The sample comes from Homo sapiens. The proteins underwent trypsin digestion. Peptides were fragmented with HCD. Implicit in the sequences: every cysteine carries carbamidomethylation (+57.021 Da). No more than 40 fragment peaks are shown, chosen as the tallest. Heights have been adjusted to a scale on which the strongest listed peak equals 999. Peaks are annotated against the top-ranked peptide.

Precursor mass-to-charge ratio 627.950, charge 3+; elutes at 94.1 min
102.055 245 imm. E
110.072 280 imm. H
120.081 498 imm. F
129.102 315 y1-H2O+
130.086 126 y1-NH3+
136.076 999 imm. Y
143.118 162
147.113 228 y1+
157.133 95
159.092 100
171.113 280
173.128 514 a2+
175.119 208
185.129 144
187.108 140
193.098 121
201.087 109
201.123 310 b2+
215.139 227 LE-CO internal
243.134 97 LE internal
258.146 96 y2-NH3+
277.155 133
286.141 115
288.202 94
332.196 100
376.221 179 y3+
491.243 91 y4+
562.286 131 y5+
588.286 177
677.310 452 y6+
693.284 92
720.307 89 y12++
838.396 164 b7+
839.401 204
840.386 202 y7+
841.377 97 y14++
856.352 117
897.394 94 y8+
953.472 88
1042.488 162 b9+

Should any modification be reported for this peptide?
Yes, this peptide carries deamidation on N11.

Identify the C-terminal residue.
K = lysine.

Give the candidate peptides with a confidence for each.
SLELHEEFGYN[+0.9840]ADTQK
Probability: 0.99